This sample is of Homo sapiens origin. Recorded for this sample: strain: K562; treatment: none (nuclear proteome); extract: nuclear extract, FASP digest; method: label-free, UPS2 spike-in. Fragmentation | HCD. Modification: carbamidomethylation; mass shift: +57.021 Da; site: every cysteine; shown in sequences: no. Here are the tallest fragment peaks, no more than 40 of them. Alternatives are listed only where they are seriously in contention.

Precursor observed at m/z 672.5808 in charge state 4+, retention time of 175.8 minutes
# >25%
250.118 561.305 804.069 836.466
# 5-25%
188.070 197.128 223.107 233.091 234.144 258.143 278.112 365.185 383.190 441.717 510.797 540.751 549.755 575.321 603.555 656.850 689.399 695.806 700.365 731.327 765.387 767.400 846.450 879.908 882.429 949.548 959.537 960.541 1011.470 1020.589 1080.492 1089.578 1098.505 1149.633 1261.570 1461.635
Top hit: NYPLRDGIDDESYEAIFKPVMSK
Chance of being right: 99%
Modifications: none | Elemental formula: C120H183N29O39S | Calculated mass: 2686.2949 Da | Precursor error: -0.3 ppm | From protein: Histone deacetylase 1 (HDAC1, Q13547) | Residues: 225-247 | Organism: Homo sapiens
Fragment annotation: 234.144 -> y2; 365.185 -> y3; 561.305 -> y5; 689.399 -> y6; 836.466 -> y7; 949.548 -> y8; 1020.589 -> y9; 510.797 -> y9^2+; 1149.633 -> y10; 575.321 -> y10^2+; 656.850 -> y11^2+; 700.365 -> y12^2+; 879.908 -> y15^2+; 804.069 -> y21^3+; 278.112 -> b2; 250.118 -> a2; 197.128 -> internal PV